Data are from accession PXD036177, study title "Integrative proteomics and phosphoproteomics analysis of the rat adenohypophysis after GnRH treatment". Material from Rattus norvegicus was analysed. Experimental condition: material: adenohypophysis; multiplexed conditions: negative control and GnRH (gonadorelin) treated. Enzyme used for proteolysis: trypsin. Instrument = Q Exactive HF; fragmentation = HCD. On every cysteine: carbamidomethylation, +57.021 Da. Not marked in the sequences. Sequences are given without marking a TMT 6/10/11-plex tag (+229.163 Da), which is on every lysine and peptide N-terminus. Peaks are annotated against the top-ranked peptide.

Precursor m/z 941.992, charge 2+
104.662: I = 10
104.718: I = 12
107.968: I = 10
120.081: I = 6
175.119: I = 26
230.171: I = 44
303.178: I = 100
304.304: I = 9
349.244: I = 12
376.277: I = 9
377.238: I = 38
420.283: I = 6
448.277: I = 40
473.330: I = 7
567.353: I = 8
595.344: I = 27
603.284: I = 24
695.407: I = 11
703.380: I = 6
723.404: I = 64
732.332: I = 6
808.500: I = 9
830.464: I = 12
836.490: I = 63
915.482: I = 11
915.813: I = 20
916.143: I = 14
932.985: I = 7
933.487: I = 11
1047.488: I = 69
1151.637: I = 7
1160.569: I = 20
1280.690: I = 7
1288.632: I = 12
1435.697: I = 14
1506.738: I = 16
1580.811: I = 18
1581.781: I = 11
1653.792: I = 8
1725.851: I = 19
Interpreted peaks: 120.081 immonium F | 175.119 y1 | 230.171 cleaved tag | 303.178 y3 | 349.244 a1 | 377.238 b1 | 420.283 a2 | 448.277 b2 | 567.353 a3 | 595.344 b3 | 603.284 y7 | 695.407 a4 | 723.404 b4 | 732.332 y8 | 836.490 b5 | 932.985 precursor-H2O 2+ | 933.487 precursor-H2O 2+ iso1 | 1047.488 y11 | 1151.637 b8 | 1160.569 y12 | 1280.690 b9 | 1288.632 y13 | 1435.697 y14 | 1506.738 y15 | 1580.811 b13
Rank 1: FAFQLPFAEGAGDGAR
Conf.: 0.99
Calculated monoisotopic mass: 1881.9576 Da
Protein: Protein phosphatase 1, regulatory subunit 3F (Ppp1r3f, A0A8I6AHW4)
Order not fixed by the main ion series: P6-A8, G10-D13, G14-A15